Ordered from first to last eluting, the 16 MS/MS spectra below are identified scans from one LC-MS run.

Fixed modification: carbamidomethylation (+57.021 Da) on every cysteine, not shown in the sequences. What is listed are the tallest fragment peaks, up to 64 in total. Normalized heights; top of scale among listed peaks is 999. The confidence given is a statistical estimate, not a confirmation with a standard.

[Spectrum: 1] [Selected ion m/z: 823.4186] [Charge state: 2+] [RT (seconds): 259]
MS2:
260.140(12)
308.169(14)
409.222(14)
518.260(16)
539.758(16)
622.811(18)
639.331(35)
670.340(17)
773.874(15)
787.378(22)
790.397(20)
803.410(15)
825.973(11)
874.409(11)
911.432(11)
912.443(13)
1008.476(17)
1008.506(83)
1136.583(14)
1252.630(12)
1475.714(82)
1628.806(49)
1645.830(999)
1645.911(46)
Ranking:
- VAHSDKPGSTSAVSFR 90%
Modifications: none
Precursor error: +0.4 ppm
Fragment assignments:
308.169  b3
409.222  y3
773.874  y15^2
1008.506  y10
1475.714  y14

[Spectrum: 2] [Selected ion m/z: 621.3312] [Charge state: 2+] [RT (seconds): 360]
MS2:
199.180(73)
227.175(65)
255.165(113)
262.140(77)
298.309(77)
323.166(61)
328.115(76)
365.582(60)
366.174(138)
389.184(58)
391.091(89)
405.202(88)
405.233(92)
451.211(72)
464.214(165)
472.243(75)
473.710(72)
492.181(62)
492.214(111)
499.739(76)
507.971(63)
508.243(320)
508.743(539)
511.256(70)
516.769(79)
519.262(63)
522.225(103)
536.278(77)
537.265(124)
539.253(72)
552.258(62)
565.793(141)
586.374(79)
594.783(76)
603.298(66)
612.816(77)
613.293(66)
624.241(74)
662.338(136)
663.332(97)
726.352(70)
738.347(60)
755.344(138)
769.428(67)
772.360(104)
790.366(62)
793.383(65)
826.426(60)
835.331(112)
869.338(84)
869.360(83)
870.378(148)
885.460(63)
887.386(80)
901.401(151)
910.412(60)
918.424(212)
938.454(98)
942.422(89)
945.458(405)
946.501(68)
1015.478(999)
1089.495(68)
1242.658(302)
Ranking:
- LLPQEHVYDK 90%
Modifications: none
Precursor error: +2.1 ppm
Fragment assignments:
199.180  a2
227.175  b2
262.140  y2
366.174  internal EHV
451.211  y7-NH3^2
492.214  internal PQEH
499.739  y8-NH3^2
508.243  y8^2
612.816  precursor-NH3^2
772.360  y6-H2O
790.366  y6
901.401  y7-NH3
918.424  y7
1015.478  y8

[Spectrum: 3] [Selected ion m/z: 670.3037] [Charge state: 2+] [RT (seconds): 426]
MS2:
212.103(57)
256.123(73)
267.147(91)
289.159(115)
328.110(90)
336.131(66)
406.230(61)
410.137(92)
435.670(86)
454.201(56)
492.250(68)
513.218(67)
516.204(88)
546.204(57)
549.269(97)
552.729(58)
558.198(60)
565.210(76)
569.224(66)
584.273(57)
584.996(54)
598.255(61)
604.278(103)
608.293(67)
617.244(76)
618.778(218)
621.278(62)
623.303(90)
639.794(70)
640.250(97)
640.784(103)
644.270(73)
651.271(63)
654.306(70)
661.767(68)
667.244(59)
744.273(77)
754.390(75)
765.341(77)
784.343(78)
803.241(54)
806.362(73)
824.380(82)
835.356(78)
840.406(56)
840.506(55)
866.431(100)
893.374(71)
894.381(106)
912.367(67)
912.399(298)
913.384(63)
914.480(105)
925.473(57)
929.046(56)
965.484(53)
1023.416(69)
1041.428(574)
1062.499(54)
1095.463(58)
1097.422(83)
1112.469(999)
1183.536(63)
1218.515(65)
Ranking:
- NLAEEESTFGDK 90%
Modifications: none
Precursor error: -0.8 ppm
Fragment assignments:
549.269  y5-H2O
604.278  y11-H2O^2
654.306  y6
765.341  y7-H2O
894.381  y8-H2O
912.399  y8
1023.416  y9-H2O
1041.428  y9
1095.463  y10-NH3
1112.469  y10

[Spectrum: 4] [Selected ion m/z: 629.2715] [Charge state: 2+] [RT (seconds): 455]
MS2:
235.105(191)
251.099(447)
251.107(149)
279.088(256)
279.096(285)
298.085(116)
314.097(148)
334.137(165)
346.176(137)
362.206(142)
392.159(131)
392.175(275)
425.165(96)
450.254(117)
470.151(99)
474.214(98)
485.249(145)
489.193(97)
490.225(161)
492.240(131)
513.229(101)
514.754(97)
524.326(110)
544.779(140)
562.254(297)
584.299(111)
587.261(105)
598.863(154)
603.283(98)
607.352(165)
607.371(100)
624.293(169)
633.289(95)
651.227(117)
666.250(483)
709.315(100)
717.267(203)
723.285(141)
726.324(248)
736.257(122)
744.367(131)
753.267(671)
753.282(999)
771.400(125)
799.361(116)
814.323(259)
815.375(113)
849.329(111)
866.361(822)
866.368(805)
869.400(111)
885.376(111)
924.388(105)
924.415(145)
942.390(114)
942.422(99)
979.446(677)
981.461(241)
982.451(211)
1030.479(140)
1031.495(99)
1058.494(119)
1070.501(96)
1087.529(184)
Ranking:
- DYLISCSEDR 90%
Modifications: only the fixed ones
Precursor error: -4.7 ppm
Fragment assignments:
251.099  a2
279.096  b2
392.175  b3
489.193  y4-NH3
490.225  y8^2
666.250  y5
736.257  y6-NH3
753.282  y6
849.329  y7-NH3
866.368  y7
979.446  y8

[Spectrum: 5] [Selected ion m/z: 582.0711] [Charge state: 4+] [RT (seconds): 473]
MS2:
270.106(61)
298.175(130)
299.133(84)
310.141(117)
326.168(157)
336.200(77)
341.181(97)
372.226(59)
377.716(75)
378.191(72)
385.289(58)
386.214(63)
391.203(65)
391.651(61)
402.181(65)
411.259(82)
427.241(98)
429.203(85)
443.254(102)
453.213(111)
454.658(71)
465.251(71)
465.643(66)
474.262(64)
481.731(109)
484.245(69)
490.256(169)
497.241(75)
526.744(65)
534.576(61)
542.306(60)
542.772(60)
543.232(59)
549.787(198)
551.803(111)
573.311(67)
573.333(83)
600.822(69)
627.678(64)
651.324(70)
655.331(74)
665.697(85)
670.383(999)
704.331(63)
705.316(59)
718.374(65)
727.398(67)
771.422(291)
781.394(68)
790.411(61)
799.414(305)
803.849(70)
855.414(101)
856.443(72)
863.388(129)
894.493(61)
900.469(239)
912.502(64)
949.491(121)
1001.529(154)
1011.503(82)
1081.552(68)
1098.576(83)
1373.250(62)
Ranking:
- LTTLPEKEITTPTETPNSKPK 90%
Modifications: none
Precursor error: +3.3 ppm
Fragment assignments:
298.175  b3-H2O
299.133  internal PNS
386.214  y7^2
411.259  b4-H2O
549.787  y10^2
573.333  y5
670.383  y6
771.422  y7
894.493  b8-H2O
900.469  y8
912.502  b8
1001.529  y9
1081.552  y10-NH3
1098.576  y10

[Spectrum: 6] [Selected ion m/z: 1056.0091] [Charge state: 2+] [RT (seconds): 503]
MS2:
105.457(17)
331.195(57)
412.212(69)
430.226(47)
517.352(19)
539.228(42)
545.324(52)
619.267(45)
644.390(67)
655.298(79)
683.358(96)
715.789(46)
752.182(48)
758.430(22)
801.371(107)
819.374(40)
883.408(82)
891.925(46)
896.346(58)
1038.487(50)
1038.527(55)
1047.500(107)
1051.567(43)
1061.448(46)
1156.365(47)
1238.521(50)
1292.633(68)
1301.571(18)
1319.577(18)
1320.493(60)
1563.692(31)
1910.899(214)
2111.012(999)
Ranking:
- SLQTSSSQNQYENVTISPK 90%
Modifications: none
Precursor error: -6.7 ppm
Fragment assignments:
331.195  y3
412.212  b4-H2O
430.226  b4
545.324  y5
644.390  y6
758.430  y7
801.371  b8-H2O
819.374  b8
883.408  y16-NH3^2
891.925  y16^2
1047.500  precursor-NH3^2
1292.633  y11
1910.899  y17
2111.012  precursor

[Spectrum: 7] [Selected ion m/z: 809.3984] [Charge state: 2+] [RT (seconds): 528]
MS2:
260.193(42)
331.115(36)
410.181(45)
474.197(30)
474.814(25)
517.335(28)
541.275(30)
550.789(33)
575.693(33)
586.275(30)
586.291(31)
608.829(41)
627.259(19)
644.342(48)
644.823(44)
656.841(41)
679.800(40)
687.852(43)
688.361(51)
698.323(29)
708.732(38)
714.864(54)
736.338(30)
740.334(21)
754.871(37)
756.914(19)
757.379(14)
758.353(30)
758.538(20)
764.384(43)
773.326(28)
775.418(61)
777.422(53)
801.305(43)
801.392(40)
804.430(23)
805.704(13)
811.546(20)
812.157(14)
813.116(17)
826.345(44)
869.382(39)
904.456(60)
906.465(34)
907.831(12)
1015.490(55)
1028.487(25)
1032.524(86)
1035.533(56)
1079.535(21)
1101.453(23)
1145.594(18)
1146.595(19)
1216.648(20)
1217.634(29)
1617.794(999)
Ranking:
- DGASAALQEEEKELK 99%
Modifications: none
Precursor error: -4.4 ppm
Fragment assignments:
260.193  y2
517.335  y4
586.291  b7
608.829  y10^2
644.342  y11^2
679.800  b13^2
687.852  y12^2
714.864  y13-NH3^2
736.338  b14^2
775.418  y6
826.345  b9-NH3
904.456  y7
1015.490  y8-NH3
1032.524  y8
1101.453  b11
1145.594  y9
1146.595  y9 isotope
1216.648  y10
1617.794  precursor

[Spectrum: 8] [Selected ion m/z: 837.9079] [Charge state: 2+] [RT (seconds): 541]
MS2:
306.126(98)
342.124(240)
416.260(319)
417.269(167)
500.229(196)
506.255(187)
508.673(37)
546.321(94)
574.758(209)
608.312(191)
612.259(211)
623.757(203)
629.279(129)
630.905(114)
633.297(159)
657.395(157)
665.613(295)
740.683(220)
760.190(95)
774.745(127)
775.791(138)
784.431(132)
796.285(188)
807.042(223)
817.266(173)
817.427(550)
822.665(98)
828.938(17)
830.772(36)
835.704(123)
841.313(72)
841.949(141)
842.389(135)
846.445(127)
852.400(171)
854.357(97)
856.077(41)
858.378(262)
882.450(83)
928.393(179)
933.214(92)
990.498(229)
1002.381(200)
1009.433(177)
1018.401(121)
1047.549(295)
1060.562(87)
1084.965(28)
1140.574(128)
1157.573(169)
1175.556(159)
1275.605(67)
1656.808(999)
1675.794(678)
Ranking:
- QEELETQCIQLQR 90%
Modifications: only the fixed ones
Precursor error: -1.8 ppm
Fragment assignments:
416.260  y3
500.229  b4
612.259  b5-NH3
629.279  b5
657.395  y5
817.427  y6
858.378  b7
1018.401  b8
1157.573  y9-H2O
1175.556  y9

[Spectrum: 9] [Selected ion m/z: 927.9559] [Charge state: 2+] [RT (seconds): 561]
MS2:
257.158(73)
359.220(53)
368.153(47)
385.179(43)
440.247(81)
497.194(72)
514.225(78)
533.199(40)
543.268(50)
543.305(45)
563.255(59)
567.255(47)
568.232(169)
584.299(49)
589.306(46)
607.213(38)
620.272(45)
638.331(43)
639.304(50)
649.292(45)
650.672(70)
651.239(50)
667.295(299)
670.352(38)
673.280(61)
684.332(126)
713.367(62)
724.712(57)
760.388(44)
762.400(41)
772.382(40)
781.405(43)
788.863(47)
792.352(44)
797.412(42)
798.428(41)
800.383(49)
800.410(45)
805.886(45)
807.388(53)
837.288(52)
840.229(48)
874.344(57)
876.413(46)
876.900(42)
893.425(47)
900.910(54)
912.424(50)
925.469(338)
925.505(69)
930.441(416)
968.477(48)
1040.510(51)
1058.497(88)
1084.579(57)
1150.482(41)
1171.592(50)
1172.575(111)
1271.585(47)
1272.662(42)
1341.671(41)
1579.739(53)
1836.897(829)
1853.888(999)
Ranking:
- QQQEAVLQPEDIEAEK 90%
Modifications: none
Precursor error: -1.9 ppm
Fragment assignments:
368.153  b3-NH3
385.179  b3
497.194  b4-NH3
514.225  b4
567.255  b5-H2O
568.232  b5-NH3
667.295  b6-NH3
684.332  b6
797.412  b7
912.424  y8-H2O
925.469  b8
930.441  y8
1040.510  y9-H2O
1058.497  y9
1171.592  y10
1341.671  y12
1579.739  b14

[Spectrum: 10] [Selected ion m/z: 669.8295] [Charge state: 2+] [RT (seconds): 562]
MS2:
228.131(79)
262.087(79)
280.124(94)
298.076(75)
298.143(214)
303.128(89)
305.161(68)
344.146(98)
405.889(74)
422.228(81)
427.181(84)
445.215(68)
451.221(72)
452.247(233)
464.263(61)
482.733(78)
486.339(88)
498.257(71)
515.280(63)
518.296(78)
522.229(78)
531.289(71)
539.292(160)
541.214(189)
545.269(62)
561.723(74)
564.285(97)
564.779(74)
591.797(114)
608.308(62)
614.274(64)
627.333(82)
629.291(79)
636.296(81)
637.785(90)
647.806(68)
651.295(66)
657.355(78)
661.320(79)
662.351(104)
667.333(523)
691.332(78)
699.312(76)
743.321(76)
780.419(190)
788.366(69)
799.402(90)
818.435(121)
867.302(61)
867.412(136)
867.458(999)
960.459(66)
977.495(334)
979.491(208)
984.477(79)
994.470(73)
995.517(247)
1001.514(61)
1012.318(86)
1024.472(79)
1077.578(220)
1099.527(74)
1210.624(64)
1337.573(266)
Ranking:
- EDVQSLSQSFAK 90%
Modifications: none
Precursor error: -1.4 ppm
Fragment assignments:
303.128  internal SQS
344.146  b3
452.247  y4
498.257  y9^2
539.292  y10-NH3^2
541.214  b5-H2O
661.320  precursor-NH3^2
667.333  y6
780.419  y7
867.458  y8
977.495  y9-H2O
995.517  y9
1077.578  y10-NH3

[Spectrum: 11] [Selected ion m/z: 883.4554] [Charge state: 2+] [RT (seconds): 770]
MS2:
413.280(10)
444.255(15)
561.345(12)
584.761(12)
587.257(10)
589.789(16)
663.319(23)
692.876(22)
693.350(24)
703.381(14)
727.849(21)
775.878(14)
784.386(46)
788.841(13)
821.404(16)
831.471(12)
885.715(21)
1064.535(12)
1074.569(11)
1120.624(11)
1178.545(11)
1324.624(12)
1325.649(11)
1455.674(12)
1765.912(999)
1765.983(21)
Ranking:
- VVIEFNKDQLEEFR 90%
Modifications: none
Precursor error: -4.8 ppm
Fragment assignments:
589.789  y9^2
663.319  y10^2
693.350  y5
727.849  y11^2
775.878  y12-NH3^2
784.386  y12^2
821.404  y6
1064.535  y8
1325.649  y10

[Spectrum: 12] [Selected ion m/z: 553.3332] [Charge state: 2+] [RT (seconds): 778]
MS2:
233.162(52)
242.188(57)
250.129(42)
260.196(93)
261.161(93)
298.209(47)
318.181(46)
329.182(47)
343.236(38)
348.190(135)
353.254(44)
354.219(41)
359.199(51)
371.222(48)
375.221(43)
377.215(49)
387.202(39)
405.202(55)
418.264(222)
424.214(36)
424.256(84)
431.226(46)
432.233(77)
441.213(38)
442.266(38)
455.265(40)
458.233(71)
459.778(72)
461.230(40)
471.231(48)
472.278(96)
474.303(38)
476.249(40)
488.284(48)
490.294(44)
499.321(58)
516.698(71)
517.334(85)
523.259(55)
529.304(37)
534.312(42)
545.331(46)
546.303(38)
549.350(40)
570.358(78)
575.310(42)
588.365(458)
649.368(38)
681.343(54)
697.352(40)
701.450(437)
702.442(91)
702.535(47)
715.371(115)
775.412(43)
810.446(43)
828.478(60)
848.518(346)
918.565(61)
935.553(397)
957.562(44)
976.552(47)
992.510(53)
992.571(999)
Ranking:
- IGSFLAVGTIK 99%
Modifications: none
Precursor error: -2.2 ppm
Fragment assignments:
233.162  internal FL-CO
260.196  y2
261.161  internal FL
329.182  internal AVGT
343.236  y3-H2O
348.190  internal SFL
387.202  b4-H2O
418.264  y4
488.284  y10-NH3^2
499.321  y5-H2O
517.334  y5
570.358  y6-H2O
588.365  y6
701.450  y7
848.518  y8
935.553  y9
992.571  y10

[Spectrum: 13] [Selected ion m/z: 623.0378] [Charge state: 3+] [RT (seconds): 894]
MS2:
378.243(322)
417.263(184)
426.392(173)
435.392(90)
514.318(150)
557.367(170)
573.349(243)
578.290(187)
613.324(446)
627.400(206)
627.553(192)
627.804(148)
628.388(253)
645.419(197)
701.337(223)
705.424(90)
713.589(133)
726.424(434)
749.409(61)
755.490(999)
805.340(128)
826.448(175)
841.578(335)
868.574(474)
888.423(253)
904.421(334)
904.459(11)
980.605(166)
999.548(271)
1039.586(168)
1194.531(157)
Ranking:
- FRLPLKLICLPGQPSK 90%
Modifications: only the fixed ones
Precursor error: +0.1 ppm
Fragment assignments:
378.243  b6^2
417.263  b3
514.318  b4
613.324  y6
627.400  b5
726.424  y7
755.490  b6
868.574  b7
999.548  y9

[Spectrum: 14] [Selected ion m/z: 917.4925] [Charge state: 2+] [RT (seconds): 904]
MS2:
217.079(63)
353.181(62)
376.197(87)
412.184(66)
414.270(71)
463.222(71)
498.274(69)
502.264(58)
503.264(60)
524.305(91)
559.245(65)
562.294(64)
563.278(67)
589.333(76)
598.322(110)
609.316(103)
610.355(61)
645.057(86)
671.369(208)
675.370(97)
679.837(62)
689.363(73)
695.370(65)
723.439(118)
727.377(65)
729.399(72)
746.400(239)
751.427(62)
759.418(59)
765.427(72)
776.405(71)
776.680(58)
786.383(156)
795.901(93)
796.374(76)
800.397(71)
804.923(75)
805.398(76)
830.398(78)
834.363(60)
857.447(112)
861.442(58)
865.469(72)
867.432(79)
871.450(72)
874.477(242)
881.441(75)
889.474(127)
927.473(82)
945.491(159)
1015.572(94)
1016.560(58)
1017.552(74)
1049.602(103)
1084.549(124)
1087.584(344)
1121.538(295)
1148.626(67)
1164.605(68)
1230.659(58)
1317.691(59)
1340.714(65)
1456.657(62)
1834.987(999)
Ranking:
- GTFLVTQAAAQALVSSGGR 90%
Modifications: none
Precursor error: -2.2 ppm
Fragment assignments:
376.197  y4
463.222  y5
562.294  y6
675.370  y7
729.399  b7-H2O
857.447  y9-NH3
871.450  b9-H2O
874.477  y9
889.474  b9
1016.560  y11
1087.584  y12

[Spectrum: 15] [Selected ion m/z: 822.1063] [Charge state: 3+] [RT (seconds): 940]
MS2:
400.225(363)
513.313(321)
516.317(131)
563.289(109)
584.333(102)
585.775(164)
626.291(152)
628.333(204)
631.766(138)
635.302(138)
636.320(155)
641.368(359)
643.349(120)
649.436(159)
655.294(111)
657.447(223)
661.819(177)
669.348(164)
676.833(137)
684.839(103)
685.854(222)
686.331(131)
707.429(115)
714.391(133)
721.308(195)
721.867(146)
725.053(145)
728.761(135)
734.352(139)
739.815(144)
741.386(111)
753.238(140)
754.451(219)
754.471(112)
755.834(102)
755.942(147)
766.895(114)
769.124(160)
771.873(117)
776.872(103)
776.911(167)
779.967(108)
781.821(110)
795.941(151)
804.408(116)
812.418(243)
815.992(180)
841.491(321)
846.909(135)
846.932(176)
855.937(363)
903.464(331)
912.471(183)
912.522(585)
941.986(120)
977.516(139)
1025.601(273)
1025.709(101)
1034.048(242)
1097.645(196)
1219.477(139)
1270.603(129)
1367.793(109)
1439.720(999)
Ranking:
- NTETSRPSPEAVVALASLQLPAGR 90%
Modifications: none
Precursor error: -4.5 ppm
Fragment assignments:
400.225  y4
513.313  y5
585.775  b11^2
626.291  b12-H2O^2
635.302  b12^2
641.368  y6
684.839  b13^2
754.451  y7
776.911  b15^2
812.418  b16^2
841.491  y8
846.932  b17-H2O^2
855.937  b17^2
903.464  b18-H2O^2
912.471  b18^2
912.522  y9
1025.601  y10
1439.720  b14

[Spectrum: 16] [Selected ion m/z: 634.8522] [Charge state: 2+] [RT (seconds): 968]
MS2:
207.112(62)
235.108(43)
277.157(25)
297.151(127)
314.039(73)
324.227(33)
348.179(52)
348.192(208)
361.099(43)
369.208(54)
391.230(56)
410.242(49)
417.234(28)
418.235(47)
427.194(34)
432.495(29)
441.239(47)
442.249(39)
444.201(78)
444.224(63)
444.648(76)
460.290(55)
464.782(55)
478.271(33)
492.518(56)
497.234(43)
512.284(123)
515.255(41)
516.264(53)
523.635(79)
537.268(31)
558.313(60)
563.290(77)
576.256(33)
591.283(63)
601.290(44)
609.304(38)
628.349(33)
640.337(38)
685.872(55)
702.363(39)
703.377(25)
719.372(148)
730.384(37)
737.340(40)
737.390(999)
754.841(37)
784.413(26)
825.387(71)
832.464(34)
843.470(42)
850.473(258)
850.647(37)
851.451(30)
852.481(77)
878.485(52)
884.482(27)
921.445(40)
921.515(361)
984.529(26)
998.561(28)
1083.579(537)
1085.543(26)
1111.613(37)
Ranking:
- ALYALPQAFFK 99%
Modifications: none
Precursor error: -5.2 ppm
Fragment assignments:
277.157  y2-NH3
297.151  internal PQA
348.192  b3
369.208  y6^2
417.234  y7-NH3^2
441.239  y3
444.224  internal PQAF
512.284  y4
640.337  y5
737.390  y6
850.473  y7
921.515  y8

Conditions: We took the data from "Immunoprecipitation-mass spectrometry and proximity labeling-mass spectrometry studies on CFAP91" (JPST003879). The biological source of the sample is Mus musculus. The study asks which proteins interact with or lie close to the radial spoke 3 protein CFAP91 in mouse testis and sperm. Testis lysates from wild-type mice and from Cfap91 knockout mice rescued with a CFAP91-BioID2-3xFLAG transgene were immunoprecipitated with anti-FLAG. Sperm from the same genotypes were biotin-labelled and streptavidin pull-downs were analysed by LC-MS/MS. The digesting enzyme was trypsin.